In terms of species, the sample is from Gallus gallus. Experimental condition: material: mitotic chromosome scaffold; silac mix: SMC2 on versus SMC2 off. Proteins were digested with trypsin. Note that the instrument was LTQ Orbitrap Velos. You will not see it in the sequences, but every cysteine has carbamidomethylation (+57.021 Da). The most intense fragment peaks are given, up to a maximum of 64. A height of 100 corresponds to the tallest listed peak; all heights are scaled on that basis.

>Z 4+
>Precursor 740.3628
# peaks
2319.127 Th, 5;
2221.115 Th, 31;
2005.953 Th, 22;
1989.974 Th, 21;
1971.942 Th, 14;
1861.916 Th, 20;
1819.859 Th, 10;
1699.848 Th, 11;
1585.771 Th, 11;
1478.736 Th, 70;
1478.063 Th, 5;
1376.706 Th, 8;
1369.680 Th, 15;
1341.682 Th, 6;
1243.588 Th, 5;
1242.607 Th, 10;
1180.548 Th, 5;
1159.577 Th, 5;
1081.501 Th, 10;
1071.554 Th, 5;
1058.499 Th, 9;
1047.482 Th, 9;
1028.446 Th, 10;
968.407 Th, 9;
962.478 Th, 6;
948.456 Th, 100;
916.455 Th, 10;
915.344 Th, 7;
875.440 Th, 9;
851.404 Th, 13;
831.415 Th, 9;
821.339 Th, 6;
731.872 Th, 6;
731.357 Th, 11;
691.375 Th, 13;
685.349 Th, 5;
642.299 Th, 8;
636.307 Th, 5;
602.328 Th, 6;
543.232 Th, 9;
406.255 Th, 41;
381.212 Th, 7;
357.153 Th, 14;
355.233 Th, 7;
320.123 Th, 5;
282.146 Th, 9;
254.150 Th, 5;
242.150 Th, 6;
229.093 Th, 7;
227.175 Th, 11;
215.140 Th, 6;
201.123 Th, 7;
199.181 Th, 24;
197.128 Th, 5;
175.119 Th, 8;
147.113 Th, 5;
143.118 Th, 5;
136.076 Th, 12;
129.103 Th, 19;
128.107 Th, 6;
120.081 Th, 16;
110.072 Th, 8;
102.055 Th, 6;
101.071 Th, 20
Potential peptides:
- NNQWVPTLPNSSHHLDAVPCSTTINR 90%
Modified residues: only the fixed ones | Molecular formula: C126H196N40O41S | Calculated mass: 2957.4202 Da | Precursor mass error: +0.6 ppm | Explained intensity: 27% | Bonds covered: 9 of 25 | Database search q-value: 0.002 | Observed mass: 2957.422 Da | Order not shown by the fragments: P6-L8, P9-V18, S21-N25
Fragment ions:
  175.119 y1 +R
  691.375 y6
  851.404 y7 +C
  948.456 y8 +P
  2005.953 y18
  229.093 b2 +NN
  357.153 b3 +Q
  543.232 b4 +W
  642.299 b5 +V
  101.071 imm Q
  110.072 imm H